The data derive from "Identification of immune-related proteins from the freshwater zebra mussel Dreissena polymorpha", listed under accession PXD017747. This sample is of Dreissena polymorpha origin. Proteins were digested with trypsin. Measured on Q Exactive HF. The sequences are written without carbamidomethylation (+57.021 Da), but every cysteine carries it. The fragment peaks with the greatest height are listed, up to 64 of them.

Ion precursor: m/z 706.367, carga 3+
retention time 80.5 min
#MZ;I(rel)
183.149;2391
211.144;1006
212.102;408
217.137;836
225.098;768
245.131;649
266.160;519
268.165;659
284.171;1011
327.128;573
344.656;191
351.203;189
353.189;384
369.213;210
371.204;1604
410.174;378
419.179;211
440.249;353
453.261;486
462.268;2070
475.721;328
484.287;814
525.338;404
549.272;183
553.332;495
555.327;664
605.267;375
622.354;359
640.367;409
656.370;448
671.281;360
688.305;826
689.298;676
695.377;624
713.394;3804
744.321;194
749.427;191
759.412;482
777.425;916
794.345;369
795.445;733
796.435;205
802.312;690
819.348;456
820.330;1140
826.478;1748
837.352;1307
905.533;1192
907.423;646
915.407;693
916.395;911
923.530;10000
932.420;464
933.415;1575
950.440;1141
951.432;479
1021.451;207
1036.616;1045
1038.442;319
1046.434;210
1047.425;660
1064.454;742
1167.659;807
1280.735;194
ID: (carb)-KGDFNTMLMLPLGTALSHK
Estimated confidence: strong
Also possible: none close
Calculated mass: 2116.0809 Da
Explained intensity: 82%
Bond coverage: 12 of 18
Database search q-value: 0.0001
Taxon: Dreissena polymorpha
Order taken from the database: K1-N5, T6-M7, H18-K19
Fragment assignments: y9 923.53, y7 713.39, LP-CO internal 183.15, y9++ 462.27, y8 826.48, y3 371.20, b8-NH3 933.42, b7 837.35, y9-H2O 905.53, b8 950.44, b7-NH3 820.33, y10 1036.62, y2 284.17, LP internal 211.14, ML-CO internal 217.14, b6-H2O 688.31, y4 484.29, y11 1167.66, SH internal 225.10, b9-NH3 1064.45, b6-NH3 689.30, y5 555.33, PLG internal 268.17, ML internal 245.13, y7-H2O 695.38, b3-NH3 327.13, y2-H2O 266.16, PLGTAL internal 553.33, y9-H2O++ 453.26, b8-H2O 932.42, b7-H2O 819.35, y6 656.37, b2-NH3 212.10, y3-H2O 353.19, b7-H2O++ 410.17, b5 605.27, PLGTA internal 440.25, b8++ 475.72, b7++ 419.18, PLGT internal 369.21, y12 1280.74, b6-H2O++ 344.66